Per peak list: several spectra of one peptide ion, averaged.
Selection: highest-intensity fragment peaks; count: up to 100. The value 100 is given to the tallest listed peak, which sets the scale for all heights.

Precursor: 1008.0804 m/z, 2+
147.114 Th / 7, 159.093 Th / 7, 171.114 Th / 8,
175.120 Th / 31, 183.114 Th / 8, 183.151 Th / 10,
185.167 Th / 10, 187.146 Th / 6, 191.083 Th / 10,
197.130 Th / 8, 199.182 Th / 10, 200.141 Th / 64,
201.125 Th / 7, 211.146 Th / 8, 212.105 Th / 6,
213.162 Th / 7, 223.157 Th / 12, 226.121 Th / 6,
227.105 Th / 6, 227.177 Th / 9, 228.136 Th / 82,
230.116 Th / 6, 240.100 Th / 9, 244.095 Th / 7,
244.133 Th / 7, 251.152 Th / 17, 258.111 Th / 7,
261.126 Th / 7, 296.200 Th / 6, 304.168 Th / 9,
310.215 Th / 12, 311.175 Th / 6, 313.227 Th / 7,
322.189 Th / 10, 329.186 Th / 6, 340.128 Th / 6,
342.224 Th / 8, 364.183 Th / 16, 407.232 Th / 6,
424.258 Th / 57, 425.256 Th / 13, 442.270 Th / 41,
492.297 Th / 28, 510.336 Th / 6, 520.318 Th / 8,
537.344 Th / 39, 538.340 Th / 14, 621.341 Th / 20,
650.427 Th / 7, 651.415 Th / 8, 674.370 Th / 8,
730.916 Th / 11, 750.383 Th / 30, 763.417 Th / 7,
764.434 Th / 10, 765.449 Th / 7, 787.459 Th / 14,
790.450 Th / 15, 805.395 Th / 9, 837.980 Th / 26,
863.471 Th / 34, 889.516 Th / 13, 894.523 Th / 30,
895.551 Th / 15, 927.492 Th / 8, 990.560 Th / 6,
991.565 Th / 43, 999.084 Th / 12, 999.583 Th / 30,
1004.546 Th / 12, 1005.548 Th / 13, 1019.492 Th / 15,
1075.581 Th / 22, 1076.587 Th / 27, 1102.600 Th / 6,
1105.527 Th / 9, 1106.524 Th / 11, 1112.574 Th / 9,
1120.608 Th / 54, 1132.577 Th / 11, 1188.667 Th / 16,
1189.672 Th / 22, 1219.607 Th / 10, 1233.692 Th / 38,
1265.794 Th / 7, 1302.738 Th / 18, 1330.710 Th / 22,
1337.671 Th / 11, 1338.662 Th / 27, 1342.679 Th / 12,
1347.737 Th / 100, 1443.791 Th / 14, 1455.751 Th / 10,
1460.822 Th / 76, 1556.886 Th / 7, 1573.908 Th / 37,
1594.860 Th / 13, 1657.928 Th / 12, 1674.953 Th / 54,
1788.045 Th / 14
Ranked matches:
1. NLLTLLNLEKIEEGLFR [very high, 99%]
Modifications: none; Share of listed intensity explained: 64%; Bond coverage: 14 of 16; Source protein: Acyl-CoA thioesterase 2 (tesB, P0AGG2); Taxon: Escherichia coli
Peak identities:
- GL internal, 171.114
- y1+, 175.120
- LL-CO internal, 199.182
- a2+, 200.141
- LL internal, 227.177
- b2+, 228.136
- a3+, 313.227
- y2+, 322.189
- b4-H2O+, 424.258
- b4-H2O+ M+1, 425.256
- b4+, 442.270
- y4+, 492.297
- b5-H2O+, 537.344
- b5-H2O+ M+1, 538.340
- y5+, 621.341
- b6-H2O+, 650.427
- b6-NH3+, 651.415
- y11++, 674.370
- y12++, 730.916
- y6+, 750.383
- y13++, 787.459
- y14++, 837.980
- y7+, 863.471
- y15++, 894.523
- y8+, 991.565
- prec-H2O++, 999.084
- prec-NH3++, 999.583
- y9-H2O+, 1102.600
- y9+, 1120.608
- y10+, 1233.692
- b11+, 1265.794
- y11-NH3+, 1330.710
- y11+, 1347.737
- y12-NH3+, 1443.791
- y12+, 1460.822
- y13-NH3+, 1556.886
- y13+, 1573.908
- y14-NH3+, 1657.928
- y14+, 1674.953
- y15+, 1788.045

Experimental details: The sample was obtained from Escherichia coli. Fragmentation: HCD.